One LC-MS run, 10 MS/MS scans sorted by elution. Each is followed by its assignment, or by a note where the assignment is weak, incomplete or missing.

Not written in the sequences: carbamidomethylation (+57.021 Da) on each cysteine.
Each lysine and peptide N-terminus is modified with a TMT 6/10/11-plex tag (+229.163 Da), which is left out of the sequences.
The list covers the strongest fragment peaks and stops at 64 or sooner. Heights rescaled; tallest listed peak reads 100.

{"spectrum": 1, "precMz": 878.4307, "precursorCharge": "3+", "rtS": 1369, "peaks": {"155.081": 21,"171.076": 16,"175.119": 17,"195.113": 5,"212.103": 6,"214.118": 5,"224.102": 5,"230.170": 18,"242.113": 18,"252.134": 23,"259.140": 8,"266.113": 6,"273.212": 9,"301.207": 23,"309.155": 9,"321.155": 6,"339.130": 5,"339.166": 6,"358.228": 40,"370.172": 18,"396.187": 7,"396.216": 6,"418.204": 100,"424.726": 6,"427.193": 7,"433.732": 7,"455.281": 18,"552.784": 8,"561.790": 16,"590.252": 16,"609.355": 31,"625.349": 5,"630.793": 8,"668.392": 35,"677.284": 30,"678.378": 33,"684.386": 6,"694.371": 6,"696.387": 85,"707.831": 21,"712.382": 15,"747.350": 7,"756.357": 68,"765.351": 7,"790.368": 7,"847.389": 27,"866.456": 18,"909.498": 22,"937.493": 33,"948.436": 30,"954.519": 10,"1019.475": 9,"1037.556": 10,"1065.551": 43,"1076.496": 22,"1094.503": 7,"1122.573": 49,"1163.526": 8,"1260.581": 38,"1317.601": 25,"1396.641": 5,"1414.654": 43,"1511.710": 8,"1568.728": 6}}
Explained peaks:
175.119,y1
418.204,y4
590.252,y6
677.284,y7
790.368,y8
847.389,y9
948.436,y10
1019.475,y11
1076.496,y12
1163.526,y13
1260.581,y14
630.793,y14^2
1317.601,y15
1414.654,y16
707.831,y16^2
1511.710,y17
756.357,y17^2
1568.728,y18
301.207,b1
358.228,b2
455.281,b3
609.355,b5
696.387,b6
866.456,b8
937.493,b9
1065.551,b10
1122.573,b11
1396.641,y16-H2O
747.350,y17-H2O^2
678.378,b6-H2O
273.212,a1
668.392,a6
909.498,a9
1037.556,a10
155.081,int GP
171.076,int P(ox)G
195.113,int PP
224.102,int PGS-H2O
242.113,int PGS
252.134,int GPP
309.155,int GPPG
339.166,int PPGS
370.172,int P(ox)GAQ
396.187,int PGPSG
427.193,int P(ox)GAQG
230.170,cleaved tag
Sequence: AGPPGSP(ox)GAQGPPGPSGATGLSGDGGER (uncertain, 60%); alternatively AGPP(ox)GSPGAQGPPGPSGATGLSGDGGER (outside chance, 10%)
Observed mass: 2632.270 Da

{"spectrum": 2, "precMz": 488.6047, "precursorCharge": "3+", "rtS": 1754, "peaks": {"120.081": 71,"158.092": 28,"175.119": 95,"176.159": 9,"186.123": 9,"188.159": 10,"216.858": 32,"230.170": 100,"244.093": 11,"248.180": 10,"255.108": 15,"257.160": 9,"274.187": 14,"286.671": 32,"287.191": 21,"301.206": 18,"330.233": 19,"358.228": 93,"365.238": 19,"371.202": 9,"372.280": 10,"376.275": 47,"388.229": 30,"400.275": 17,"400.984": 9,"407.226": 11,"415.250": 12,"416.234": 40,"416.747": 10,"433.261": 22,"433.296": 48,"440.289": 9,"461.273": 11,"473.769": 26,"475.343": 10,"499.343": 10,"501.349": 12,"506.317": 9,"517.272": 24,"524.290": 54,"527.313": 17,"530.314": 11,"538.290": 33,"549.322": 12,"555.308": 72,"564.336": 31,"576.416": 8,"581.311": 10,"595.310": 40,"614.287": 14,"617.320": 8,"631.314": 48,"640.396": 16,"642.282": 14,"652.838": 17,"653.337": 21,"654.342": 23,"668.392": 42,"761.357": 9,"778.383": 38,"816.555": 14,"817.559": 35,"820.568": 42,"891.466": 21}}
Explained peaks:
175.119,y1
274.187,y2
388.229,y3
517.272,y4
631.314,y5
778.383,y6
891.466,y7
524.290,y8^2
301.206,b1
416.234,b2
286.671,b3^2
416.747,b5^2
473.769,b6^2
538.290,b7^2
595.310,b8^2
158.092,y1-NH3
257.160,y2-NH3
371.202,y3-NH3
614.287,y5-NH3
761.357,y6-NH3
555.308,b3-NH3
668.392,b4-NH3
244.093,int NE
120.081,F immonium
230.170,cleaved tag
Sequence: ADRLFNENVR as its M+1 isotope (secure, 99%)
Theoretical neutral mass: 1461.7891 Da | Bonds covered: 9 of 9 | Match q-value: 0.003 | Source protein: Paramyosin (A0A286QYA2) | Observed mass: 1462.792 Da (M+1 peak)

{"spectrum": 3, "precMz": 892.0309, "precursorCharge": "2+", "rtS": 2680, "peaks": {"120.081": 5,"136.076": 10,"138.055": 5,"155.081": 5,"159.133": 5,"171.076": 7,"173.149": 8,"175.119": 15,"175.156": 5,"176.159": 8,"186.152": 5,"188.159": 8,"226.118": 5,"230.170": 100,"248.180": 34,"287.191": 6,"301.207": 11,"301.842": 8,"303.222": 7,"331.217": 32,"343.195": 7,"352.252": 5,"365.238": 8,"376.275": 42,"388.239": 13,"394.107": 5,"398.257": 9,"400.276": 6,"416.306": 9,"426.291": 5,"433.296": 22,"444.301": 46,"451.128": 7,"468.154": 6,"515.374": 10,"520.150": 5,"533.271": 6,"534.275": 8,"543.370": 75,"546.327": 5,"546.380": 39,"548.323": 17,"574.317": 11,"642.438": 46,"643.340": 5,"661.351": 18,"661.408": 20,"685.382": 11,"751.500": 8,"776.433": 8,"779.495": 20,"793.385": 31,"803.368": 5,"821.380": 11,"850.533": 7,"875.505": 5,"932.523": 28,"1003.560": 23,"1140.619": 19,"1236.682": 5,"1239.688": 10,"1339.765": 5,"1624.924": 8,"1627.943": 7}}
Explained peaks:
376.275,y1
433.296,y2
546.380,y3
661.408,y4
776.433,y5
875.505,y6
932.523,y7
1003.560,y8
1140.619,y9
1239.688,y10
331.217,b1
444.301,b2
543.370,b3
642.438,b4
779.495,b5
850.533,b6
1236.682,b10
426.291,b2-H2O
303.222,a1
416.306,a2
515.374,a3
751.500,a5
230.170,cleaved tag
Sequence: TIVVHAGVDDLGK as its M+1 isotope (secure, 99%)
Theoretical neutral mass: 1781.0453 Da | Bonds covered: 12 of 12 | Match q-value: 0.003 | Source protein: Superoxide dismutase [Cu-Zn] (A0A5K5D8D9) | Observed mass: 1782.047 Da (M+1 peak)

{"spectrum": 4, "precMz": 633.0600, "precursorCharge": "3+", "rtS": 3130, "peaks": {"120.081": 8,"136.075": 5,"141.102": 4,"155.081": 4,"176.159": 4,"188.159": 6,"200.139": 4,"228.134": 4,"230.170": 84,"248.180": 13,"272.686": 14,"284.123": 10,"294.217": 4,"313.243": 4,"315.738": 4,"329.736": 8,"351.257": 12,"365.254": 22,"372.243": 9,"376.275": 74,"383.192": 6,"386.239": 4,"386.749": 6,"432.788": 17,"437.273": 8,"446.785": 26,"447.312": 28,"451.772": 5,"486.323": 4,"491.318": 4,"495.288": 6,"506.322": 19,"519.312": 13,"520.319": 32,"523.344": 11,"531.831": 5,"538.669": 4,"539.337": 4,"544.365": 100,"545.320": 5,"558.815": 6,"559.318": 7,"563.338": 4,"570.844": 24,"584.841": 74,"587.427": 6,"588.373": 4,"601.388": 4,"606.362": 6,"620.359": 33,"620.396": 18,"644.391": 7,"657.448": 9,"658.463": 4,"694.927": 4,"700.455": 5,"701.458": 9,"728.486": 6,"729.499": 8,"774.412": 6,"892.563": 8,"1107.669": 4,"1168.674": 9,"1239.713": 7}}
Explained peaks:
376.275,y1
447.312,y2
544.365,y3
272.686,y3^2
657.448,y4
728.486,y5
587.427,b1
294.217,b1^2
658.463,b2
329.736,b2^2
729.499,b3
365.254,b3^2
892.563,b4
446.785,b4^2
520.319,b5^2
1168.674,b6
584.841,b6^2
1239.713,b7
620.359,b7^2
120.081,F immonium
136.075,Y immonium
230.170,cleaved tag
Sequence: KAAYFEALPAK as its M+1 isotope (secure, 99%)
Theoretical neutral mass: 1895.1489 Da | Bonds covered: 10 of 10 | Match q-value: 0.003 | Source protein: glutathione transferase (B3VDE4) | Observed mass: 1896.158 Da (M+1 peak)

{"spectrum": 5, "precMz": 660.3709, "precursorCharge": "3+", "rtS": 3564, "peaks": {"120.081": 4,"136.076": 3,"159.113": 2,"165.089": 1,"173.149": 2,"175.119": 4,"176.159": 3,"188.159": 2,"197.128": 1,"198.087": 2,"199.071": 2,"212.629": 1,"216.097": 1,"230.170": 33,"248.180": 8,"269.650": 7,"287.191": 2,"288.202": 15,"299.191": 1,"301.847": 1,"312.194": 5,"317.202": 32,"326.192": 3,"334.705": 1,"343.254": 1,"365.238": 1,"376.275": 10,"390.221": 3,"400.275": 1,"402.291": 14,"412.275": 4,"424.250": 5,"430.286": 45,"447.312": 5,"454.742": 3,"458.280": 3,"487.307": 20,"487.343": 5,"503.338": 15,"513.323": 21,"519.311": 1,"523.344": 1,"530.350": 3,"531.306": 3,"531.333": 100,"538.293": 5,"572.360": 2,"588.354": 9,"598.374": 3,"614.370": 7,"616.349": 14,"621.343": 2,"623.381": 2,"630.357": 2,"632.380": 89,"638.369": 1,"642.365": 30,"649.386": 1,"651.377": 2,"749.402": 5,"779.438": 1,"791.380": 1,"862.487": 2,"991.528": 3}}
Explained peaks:
175.119,y1
288.202,y2
630.357,y5
287.191,b1
424.250,b2
212.629,b2^2
538.293,b3
269.650,b3^2
651.377,b4
326.192,b4^2
779.438,b5
390.221,b5^2
454.742,b6^2
623.381,a4
230.170,cleaved tag
Sequence: GHNIQELNTIINN(deam)LR (uncertain, 45%); alternatively GHNIQELNTIIN(deam)NLR (outside chance, 10%); alternatively GHNIQELNTIINNLR as its M+1 isotope (outside chance, 5%)
Observed mass: 1978.091 Da

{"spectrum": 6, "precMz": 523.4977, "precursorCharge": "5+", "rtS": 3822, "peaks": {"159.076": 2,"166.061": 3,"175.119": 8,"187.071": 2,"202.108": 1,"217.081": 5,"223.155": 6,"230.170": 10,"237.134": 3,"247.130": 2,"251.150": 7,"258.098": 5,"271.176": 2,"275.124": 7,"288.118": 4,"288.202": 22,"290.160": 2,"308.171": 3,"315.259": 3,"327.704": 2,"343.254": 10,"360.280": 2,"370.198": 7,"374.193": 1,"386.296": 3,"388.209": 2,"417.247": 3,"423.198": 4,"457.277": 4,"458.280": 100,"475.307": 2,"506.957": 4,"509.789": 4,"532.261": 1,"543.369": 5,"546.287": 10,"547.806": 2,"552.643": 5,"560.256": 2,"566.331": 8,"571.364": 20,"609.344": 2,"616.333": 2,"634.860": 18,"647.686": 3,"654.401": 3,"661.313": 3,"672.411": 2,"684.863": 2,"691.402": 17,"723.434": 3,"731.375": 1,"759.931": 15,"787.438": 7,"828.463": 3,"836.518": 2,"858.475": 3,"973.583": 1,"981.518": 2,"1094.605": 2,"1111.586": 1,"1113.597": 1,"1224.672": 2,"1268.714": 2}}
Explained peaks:
175.119,y1
288.202,y2
417.247,y3
546.287,y4
661.313,y5
509.789,y6^2
566.331,y7^2
1268.714,y8
634.860,y8^2
691.402,y9^2
759.931,y10^2
506.957,y10^3
828.463,y11^2
552.643,y11^3
609.344,y13^3
647.686,y14^3
343.254,b1
458.280,b2
571.364,b3
672.411,b4
787.438,b5
858.475,b6
1094.605,b8
547.806,b8^2
616.333,b9^2
271.176,y2-NH3
654.401,b4-H2O
315.259,a1
543.369,a3
159.076,int DA-CO
187.071,int DA
217.081,int TD
223.155,int HL-CO
237.134,int VH
247.130,int HH-CO
251.150,int HL
275.124,int HH
288.118,int TDA
308.171,int AVH
374.193,int VHH
388.209,int HHL
423.198,int DAVH
723.434,int HLKD
731.375,int KDEE
230.170,cleaved tag
Sequence: LDITDAVHHLHLKDEEIR as its M+1 isotope (secure, 99%)
Theoretical neutral mass: 2611.4488 Da | Bonds covered: 17 of 17 | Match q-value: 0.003 | Source protein: Hemocyanin type 1 (A0A7R6RYX0) | Observed mass: 2612.452 Da (M+1 peak)

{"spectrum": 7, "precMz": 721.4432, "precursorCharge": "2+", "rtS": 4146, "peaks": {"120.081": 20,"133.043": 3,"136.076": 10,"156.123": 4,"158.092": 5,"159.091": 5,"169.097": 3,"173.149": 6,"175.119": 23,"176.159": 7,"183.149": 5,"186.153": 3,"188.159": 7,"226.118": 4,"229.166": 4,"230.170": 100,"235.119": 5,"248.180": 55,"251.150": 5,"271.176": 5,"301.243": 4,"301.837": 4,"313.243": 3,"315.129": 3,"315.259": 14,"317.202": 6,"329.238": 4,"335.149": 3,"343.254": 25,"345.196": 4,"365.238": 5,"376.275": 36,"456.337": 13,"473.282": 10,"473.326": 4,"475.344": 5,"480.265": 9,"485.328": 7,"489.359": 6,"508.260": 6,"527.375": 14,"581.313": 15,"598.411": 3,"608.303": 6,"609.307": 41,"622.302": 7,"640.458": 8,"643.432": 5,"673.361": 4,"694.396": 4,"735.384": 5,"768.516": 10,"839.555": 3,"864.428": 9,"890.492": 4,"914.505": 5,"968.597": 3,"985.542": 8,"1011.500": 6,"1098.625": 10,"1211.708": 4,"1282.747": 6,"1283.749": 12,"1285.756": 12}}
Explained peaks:
175.119,y1
473.282,y4
673.361,y6
914.505,y8
985.542,y9
1098.625,y10
343.254,b1
456.337,b2
527.375,b3
640.458,b4
768.516,b5
839.555,b6
968.597,b7
158.092,y1-NH3
271.176,y2-NH3
315.259,a1
315.129,int AEN
230.170,cleaved tag
Sequence: LLALQAENALR as its M+1 isotope (secure, 99%)
Theoretical neutral mass: 1439.8663 Da | Bonds covered: 8 of 10 | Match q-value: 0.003 | Source protein: Hemocyanin type 1 (A0A7R6RYX0) | Observed mass: 1440.872 Da (M+1 peak)

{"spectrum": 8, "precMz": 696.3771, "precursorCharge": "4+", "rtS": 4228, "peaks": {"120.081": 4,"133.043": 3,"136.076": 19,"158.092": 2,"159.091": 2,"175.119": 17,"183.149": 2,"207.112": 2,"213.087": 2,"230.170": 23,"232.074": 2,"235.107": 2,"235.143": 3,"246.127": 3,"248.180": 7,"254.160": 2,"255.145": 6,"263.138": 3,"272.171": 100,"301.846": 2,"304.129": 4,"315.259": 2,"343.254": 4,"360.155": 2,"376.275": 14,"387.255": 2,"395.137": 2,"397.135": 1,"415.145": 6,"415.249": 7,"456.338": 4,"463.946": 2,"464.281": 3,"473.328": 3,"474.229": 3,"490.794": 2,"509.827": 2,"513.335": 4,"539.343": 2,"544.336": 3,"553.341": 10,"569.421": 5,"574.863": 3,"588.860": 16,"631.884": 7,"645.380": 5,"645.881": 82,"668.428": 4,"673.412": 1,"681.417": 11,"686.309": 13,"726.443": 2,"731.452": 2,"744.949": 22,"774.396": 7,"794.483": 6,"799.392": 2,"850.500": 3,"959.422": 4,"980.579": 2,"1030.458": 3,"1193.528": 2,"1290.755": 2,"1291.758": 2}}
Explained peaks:
175.119,y1
272.171,y2
474.229,y4
686.309,y6
799.392,y7
959.422,y8
1030.458,y9
1193.528,y10
343.254,b1
509.827,b6^2
553.341,b7^2
588.860,b8^2
1290.755,b9
645.881,b9^2
744.949,b11^2
794.483,b12^2
158.092,y1-NH3
254.160,y2-H2O
255.145,y2-NH3
544.336,b7-H2O^2
315.259,a1
207.112,int YA-CO
213.087,int PD
232.074,int AC
235.107,int YA
235.143,int VY-CO
263.138,int VY
395.137,int YAC
415.145,int PDSD
120.081,F immonium
133.043,C(cam) immonium
136.076,Y immonium
230.170,cleaved tag
1291.758,b9+i
Sequence: LKGFGGSANVVVYACLPDSDPR as its M+2 isotope (secure, 99%)
Theoretical neutral mass: 2779.4733 Da | Bonds covered: 14 of 21 | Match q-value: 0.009 | Source protein: Hemocyanin type 1 (A0A7R6RYX0) | Observed mass: 2781.479 Da (M+2 peak)

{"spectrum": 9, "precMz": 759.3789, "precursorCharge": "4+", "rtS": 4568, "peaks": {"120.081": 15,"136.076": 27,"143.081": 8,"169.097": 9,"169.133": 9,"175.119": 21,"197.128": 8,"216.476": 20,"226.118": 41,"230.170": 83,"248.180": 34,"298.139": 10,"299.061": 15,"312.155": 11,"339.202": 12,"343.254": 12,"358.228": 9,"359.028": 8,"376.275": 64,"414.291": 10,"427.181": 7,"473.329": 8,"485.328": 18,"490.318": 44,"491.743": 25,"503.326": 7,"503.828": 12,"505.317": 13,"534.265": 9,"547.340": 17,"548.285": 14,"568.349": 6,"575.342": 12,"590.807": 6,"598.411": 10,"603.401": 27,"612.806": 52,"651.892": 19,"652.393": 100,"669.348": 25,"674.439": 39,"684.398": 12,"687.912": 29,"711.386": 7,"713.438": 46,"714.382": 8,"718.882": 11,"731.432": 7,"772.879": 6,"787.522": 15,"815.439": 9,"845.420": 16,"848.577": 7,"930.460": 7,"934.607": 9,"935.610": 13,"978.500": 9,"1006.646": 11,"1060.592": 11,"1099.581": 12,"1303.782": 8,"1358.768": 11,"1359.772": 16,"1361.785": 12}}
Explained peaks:
376.275,y1
490.318,y2
547.340,y3
684.398,y4
815.439,y5
930.460,y6
534.265,y7^2
590.807,y8^2
414.291,b2
485.328,b3
598.411,b4
713.438,b5
1099.581,b9
120.081,F immonium
136.076,Y immonium
230.170,cleaved tag
Sequence: ALALDVDGDYEVTFDIHDMHGNK as its M+1 isotope (secure, 98%)
Theoretical neutral mass: 3032.4955 Da | Bonds covered: 13 of 22 | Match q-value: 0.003 | Source protein: Hemocyanin type 1 (A0A7R6RYX0) | Observed mass: 3033.486 Da (M+1 peak)

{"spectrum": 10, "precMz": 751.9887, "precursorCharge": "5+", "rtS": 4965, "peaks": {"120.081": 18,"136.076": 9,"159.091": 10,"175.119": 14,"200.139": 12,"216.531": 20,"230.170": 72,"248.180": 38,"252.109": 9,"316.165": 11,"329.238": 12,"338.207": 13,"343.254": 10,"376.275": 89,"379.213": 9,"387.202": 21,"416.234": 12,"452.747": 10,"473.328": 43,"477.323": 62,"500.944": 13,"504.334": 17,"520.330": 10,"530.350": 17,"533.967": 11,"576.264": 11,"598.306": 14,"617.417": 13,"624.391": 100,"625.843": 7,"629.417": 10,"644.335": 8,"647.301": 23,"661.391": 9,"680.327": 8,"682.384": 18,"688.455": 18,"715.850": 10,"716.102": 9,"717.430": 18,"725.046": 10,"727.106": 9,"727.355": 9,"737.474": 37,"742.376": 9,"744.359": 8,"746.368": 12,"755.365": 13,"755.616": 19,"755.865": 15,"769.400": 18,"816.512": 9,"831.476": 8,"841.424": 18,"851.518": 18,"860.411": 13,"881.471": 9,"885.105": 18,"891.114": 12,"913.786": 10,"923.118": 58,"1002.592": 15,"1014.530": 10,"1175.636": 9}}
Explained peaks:
376.275,y1
477.323,y2
624.391,y3
737.474,y4
851.518,y5
416.234,b2
576.264,b3
647.301,b4
746.368,b5
860.411,b6
769.400,b16^3
841.424,b18^3
885.105,b19^3
923.118,b20^3
252.109,int NH
120.081,F immonium
230.170,cleaved tag
Sequence: ADCAVNLMTKPMRPFDSEMNHNIFTK as its M+1 isotope (probable, 95%)
Theoretical neutral mass: 3753.9072 Da | Bonds covered: 14 of 25 | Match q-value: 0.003 | Source protein: Hemocyanin type 2 (A0A7R6MNQ8) | Observed mass: 3754.907 Da (M+1 peak)

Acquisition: The specimen is from Haliotis discus hannai. Recorded for this sample: run type: fraction series; material: cerebral ganglion; time of day: 00:00 (group D) and 12:00 (group L) mixed in TMT set. The proteins were cleaved with trypsin. MS2 spectra: HCD, acquired on LTQ FT.